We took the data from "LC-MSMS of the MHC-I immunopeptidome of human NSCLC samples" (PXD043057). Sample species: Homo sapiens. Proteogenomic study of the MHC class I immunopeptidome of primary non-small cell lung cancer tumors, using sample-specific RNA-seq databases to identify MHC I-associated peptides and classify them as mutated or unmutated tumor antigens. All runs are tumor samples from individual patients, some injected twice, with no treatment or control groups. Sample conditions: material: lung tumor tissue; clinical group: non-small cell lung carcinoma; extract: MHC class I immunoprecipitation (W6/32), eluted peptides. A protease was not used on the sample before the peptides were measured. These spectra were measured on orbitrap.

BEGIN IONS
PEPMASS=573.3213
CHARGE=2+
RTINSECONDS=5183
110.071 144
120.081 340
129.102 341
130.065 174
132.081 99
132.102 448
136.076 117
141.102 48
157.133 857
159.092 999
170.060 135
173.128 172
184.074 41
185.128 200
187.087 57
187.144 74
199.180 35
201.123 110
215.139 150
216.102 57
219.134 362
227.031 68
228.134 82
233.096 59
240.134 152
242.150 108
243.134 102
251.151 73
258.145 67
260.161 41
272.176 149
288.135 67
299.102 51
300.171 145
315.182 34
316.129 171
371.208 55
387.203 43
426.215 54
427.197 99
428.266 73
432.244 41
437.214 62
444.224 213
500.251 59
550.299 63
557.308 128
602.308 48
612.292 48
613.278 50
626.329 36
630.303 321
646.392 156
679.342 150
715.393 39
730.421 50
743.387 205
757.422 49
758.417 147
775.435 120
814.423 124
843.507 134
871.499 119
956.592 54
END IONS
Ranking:
* ALWEKWLSL [0.99]
Modified residues: none | Formula: C57H84N12O13 | Calculated monoisotopic mass: 1144.6281 Da | Error: -0.0 ppm | Intensity explained: 57% | Bond coverage: 6 of 8 | Source protein: Nesprin-2 (SYNE2, Q8WXH0) | Observed mass: 1144.628 Da | Residues whose order the peaks leave open: A1-L2, K5-W6
Fragment matches:
132.102	y1
157.133	a2
159.092	immonium W
185.128	b2
201.123	y2-18
219.134	y2
240.134	internal EK-18
258.145	internal EK
272.176	internal LW-28
288.135	internal WE-28
300.171	internal LW
315.182	internal KW
316.129	internal WE
371.208	b3
387.203	internal WLS
426.215	internal WEK-18
428.266	internal KWL
444.224	internal WEK
500.251	b4
557.308	internal LWEK
630.303	internal WEKW
646.392	y5
757.422	y6-18
775.435	y6
814.423	b6